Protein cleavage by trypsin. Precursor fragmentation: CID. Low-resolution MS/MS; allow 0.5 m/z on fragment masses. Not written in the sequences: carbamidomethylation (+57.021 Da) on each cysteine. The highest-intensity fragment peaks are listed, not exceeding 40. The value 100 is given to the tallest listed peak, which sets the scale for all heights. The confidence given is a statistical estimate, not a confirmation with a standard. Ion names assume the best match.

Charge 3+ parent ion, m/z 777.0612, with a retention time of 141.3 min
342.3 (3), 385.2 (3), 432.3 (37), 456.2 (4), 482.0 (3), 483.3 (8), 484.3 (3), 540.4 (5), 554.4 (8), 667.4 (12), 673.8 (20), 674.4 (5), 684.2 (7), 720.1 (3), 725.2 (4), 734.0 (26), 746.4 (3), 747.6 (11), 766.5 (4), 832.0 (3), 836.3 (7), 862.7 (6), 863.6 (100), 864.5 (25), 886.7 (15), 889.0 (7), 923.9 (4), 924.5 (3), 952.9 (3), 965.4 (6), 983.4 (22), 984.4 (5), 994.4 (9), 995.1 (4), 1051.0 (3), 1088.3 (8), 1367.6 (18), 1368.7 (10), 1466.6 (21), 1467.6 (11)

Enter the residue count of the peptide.
22 amino acid residues.

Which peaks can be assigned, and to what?
y9 (863.6), y9++ (432.3), b13++ (734.0), y9 iso1 (864.5), b8 (983.4), b13 (1466.6), y14++ (673.8), b12 (1367.6), y17++ (886.7), y7 (667.4), y15++ (747.6), b13 iso1 (1467.6), b12 iso1 (1368.7), y19++ (994.4), y5 (483.3), b21++ (1088.3), y6 (554.4), b7 (836.3), b12++ (684.2), b8-H2O (965.4), b8 iso1 (984.4), b17++ (923.9), y8 (766.5), y5 iso1 (484.3), y10++ (482.0), b3 (342.3), b18++ (952.9), y20++ (1051.0), b15++ (832.0)

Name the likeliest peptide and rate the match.
DLLSEYDFPGDDVPVIAGSALK(+8)
ID confidence: 99%

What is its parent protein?
Elongation factor Tu (tuf, A6QEK0), residues 156 to 177.

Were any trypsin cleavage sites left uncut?
No site was missed.

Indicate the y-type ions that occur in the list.
y5, y6, y7, y8, y9, y10, y14, y15, y17, y19 and y20.

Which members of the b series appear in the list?
b3, b7, b8, b12, b13, b15, b17, b18 and b21.